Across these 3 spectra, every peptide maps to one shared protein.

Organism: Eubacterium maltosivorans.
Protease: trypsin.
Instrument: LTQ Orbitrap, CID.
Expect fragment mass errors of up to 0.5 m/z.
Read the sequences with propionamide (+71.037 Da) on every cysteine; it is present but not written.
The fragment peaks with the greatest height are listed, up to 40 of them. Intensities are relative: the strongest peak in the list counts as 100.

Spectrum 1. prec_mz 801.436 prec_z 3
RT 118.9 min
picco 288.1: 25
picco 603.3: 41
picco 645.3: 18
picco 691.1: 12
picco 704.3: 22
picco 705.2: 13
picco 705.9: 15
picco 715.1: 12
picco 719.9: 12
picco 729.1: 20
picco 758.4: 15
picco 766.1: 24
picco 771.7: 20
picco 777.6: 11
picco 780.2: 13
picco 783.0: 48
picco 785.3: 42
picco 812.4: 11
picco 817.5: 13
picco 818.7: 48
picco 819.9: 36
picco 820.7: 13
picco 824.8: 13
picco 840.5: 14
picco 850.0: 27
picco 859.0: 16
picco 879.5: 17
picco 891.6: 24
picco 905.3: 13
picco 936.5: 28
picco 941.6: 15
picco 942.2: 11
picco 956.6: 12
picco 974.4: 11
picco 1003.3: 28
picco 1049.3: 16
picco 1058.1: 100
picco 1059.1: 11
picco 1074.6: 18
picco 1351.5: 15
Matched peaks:
y2 288.1
y5 603.3
y6 704.3
y7 817.5
y9 1003.3
y13^2+ 715.1
y16^2+ 879.5
b5 645.3
b8 974.4
b13^2+ 729.1
b15^2+ 850.0
b19^2+ 1058.1
b13-H2O^2+ 719.9
b16-H2O^2+ 891.6
b19-H2O^2+ 1049.3
b19^3+ or y13-H2O^2+ 705.9
y17^2+ or b17^2+ 936.5
y10 or a9 1074.6
y6 isotope 705.2
Interpretation: [Gln->pyro-Glu]-QYKELTLDKLLAGELTAEDLR
Chance of being right: 99%

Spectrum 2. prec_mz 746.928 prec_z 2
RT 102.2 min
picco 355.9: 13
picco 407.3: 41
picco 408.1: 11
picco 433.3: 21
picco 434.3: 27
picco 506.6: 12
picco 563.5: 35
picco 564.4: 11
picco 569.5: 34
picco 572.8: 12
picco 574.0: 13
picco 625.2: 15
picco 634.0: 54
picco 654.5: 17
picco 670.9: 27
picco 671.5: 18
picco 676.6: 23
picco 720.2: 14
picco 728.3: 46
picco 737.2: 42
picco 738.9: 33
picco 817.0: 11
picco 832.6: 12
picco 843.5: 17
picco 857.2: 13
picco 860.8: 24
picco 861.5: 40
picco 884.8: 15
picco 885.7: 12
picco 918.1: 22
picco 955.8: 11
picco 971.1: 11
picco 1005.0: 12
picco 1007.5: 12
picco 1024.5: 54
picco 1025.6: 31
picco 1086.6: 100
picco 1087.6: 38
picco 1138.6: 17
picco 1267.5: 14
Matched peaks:
y3 407.3
y4 563.5
y5 676.6
y7 861.5
y8 1024.5
y9^2+ 569.5
y10^2+ 634.0
b9 1086.6
y8-NH3 1007.5
prec-NH3^2+ 738.9
y3 isotope 408.1
y4 isotope 564.4
y8 isotope 1025.6
b9 isotope 1087.6
Interpretation: LLEIYNALRPYK
Chance of being right: 99%

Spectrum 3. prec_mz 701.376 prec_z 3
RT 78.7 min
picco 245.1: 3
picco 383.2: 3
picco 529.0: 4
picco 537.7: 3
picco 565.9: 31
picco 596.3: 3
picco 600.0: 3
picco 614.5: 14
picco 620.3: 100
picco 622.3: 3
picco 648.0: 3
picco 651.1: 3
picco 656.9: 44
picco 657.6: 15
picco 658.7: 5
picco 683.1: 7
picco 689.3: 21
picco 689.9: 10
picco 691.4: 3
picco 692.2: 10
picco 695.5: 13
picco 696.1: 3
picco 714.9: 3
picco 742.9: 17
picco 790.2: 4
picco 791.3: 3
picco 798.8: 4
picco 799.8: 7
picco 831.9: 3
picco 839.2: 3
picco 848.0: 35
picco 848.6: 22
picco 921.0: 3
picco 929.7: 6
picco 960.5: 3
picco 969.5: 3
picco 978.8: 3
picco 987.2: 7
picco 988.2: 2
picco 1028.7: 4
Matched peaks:
y7 689.3
y10 1028.7
y12^2+ 656.9
y14^2+ 742.9
y16^2+ 848.0
y16^3+ 565.9
y17^2+ 929.7
y17^3+ 620.3
y18^2+ 987.2
b2 245.1
b7 790.2
b9^2+ 537.7
y17-NH3^3+ or y17-H2O^3+ 614.5
prec-H2O^3+ 695.5
Interpretation: EDYPIGDKRPELIISATGK
Chance of being right: 99%

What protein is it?
Propanediol dehydratase small subunit PduE (pduE, A0A4V1GM22).

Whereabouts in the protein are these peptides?
EDYPIGDKRPELIISATGK (37-55), QYKELTLDKLLAGELTAEDLR (56-76), LLEIYNALRPYK (115-126).

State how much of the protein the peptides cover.
Sequence coverage: 52/169 residues, 31%.